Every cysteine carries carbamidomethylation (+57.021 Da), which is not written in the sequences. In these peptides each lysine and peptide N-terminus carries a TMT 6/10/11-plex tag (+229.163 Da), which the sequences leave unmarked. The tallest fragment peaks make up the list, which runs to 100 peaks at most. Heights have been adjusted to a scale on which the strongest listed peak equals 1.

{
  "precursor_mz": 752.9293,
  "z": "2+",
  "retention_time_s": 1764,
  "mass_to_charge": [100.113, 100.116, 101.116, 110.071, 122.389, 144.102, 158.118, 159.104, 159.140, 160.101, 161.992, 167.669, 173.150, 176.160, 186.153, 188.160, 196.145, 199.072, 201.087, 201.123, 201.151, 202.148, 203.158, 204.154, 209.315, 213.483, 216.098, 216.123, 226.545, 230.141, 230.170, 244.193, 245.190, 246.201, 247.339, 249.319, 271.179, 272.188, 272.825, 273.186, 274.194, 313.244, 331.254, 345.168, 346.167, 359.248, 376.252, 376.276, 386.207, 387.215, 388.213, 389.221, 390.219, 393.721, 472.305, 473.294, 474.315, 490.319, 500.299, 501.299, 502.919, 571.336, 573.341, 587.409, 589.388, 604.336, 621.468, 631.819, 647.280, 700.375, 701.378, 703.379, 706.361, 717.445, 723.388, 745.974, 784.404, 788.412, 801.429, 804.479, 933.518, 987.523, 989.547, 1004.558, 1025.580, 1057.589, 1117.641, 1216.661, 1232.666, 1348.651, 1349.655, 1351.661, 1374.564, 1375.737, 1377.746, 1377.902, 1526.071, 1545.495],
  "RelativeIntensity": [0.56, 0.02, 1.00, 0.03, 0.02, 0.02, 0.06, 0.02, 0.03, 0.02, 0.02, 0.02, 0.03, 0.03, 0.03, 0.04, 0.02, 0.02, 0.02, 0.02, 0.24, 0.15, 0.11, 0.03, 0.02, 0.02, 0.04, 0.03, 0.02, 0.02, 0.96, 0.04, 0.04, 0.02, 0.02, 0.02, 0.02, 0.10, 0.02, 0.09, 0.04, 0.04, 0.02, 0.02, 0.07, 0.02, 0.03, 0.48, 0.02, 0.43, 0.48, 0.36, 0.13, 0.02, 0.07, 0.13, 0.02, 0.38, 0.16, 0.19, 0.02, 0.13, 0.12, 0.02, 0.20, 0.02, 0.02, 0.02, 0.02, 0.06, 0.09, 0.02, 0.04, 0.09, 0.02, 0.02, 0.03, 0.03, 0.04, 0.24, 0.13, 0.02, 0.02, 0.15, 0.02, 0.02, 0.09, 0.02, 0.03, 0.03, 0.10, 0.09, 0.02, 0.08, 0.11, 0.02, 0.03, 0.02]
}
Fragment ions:
376.276 y1
490.319 y2
589.388 y3
717.445 y4
804.479 y5
933.518 y6
1004.558 y7
359.248 y1-NH3
472.305 y2-H2O
987.523 y7-NH3
1057.589 y8-H2O
473.294 a3
230.170 intact tag
Proposed sequence: AEAAESQVNK
Assignment confidence: 90%
Mods: only the fixed ones
Formula: C58[13C]8H111N15[15N]2O22
Precursor error: +9.4 ppm
Share of listed intensity explained: 31%
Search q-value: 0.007
Protein match: Myosin, heavy chain 15 (Myh15, E9Q264)
Residues: 1901-1910
Measured neutral mass: 1503.844 Da
Residues the ladder does not order: A1-A3

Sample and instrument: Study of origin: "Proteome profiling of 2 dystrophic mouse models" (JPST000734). The biological source of the sample is Mus musculus. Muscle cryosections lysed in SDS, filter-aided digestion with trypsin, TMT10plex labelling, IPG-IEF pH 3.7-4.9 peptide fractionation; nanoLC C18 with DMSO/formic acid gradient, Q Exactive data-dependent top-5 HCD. Conditions of this sample: strain: C57BL/6 background; material: tibialis anterior muscle; health: mixed: healthy and Duchenne muscular dystrophy models; time: 80 weeks of age; multiplexed genotypes: wild type, mdx, mdx52 (3 mice each); fraction: IEF fraction 36. enzyme=trypsin. The measurements used Q Exactive as the mass spectrometer and HCD for fragmentation.